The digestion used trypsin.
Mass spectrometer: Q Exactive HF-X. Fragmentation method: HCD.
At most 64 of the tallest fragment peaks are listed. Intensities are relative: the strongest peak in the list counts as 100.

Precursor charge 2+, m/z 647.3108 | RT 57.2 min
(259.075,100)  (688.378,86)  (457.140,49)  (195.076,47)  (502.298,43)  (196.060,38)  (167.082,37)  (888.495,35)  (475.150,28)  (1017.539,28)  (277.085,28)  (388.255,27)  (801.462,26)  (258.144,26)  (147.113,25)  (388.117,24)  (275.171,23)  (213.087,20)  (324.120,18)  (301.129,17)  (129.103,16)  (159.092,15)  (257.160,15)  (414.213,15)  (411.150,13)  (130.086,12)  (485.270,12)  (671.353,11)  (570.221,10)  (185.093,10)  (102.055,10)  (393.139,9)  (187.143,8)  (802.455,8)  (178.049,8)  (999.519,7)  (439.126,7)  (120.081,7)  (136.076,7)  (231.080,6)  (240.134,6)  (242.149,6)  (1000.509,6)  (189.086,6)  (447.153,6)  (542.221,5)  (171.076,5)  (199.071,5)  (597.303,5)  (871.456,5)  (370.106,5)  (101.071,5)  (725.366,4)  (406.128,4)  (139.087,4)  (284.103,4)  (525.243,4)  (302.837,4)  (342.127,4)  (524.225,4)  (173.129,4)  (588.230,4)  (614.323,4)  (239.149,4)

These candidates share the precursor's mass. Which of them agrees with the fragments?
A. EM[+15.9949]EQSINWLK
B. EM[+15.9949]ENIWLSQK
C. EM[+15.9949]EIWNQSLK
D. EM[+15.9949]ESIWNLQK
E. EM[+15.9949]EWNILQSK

Answer: D

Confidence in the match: almost certain, 99%
Identified fragments:
y1: 147.113
y2: 275.171
y3: 388.255
y4: 502.298
y5: 688.378
y6: 801.462
y7: 888.495
y8: 1017.539
b2: 277.085
b3: 406.128
y1-H2O: 129.103
y1-NH3: 130.086
y2-H2O: 257.160
y2-NH3: 258.144
y4-NH3: 485.270
y5-NH3: 671.353
y8-H2O: 999.519
y8-NH3: 1000.509
b2-CH4SO: 213.087
b2-H2O: 259.075
b3-CH4SO: 342.127
b3-H2O: 388.117
b4-H2O: 475.150
b5-H2O: 588.230
a1: 102.055
LQ internal: 242.149
WN internal: 301.129
IWN internal: 414.213
imm Q: 101.071
imm W: 159.092